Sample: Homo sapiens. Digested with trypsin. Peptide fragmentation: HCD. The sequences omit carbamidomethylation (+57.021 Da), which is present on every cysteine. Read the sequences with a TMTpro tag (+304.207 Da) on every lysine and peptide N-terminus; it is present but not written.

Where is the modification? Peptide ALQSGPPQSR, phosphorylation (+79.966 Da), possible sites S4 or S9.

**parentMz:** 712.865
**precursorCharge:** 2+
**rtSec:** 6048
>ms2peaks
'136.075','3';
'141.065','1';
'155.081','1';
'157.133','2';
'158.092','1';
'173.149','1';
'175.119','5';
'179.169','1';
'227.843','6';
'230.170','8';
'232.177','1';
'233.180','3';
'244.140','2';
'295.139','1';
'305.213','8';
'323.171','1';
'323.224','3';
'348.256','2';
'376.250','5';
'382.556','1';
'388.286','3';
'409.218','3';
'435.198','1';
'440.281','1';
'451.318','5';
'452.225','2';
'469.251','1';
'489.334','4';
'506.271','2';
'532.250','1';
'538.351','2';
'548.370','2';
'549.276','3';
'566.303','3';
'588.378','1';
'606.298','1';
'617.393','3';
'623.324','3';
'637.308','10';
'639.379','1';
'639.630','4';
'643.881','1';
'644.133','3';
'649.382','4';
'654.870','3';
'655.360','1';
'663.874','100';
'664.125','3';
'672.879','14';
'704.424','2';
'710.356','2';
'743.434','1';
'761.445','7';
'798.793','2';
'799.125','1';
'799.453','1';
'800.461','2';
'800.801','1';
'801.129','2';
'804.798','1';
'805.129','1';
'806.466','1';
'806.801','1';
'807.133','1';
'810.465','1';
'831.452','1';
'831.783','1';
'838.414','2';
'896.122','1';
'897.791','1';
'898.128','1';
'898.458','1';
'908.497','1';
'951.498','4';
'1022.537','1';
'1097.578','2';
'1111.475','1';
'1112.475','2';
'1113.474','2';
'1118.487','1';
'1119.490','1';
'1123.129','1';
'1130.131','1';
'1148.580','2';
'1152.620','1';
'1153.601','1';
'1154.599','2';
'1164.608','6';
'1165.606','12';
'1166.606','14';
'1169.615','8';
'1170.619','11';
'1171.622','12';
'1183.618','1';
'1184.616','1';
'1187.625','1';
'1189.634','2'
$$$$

With the modification at S9, the peptide reads ALQSGPPQS[Phospho]R. Take b4+ at 704.424 and b5+ at 761.445: this evidence fits S9 and not S4.

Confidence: high
Ion assignments: 158.092 y1-NH3+, 175.119 y1+, 244.140 y2-H3PO4+, 305.213 intact tag, 323.171 PPQ internal, 348.256 a1+, 376.250 b1+, 469.251 y4-H3PO4+, 489.334 b2+, 566.303 y5-H3PO4+, 617.393 b3+, 623.324 y6-H3PO4+, 663.874 precursor-H3PO4++, 704.424 b4+, 710.356 y7-H3PO4+, 743.434 b5-H2O+, 761.445 b5+, 838.414 y8-H3PO4+, 951.498 y9-H3PO4+, 1152.620 b9-H3PO4+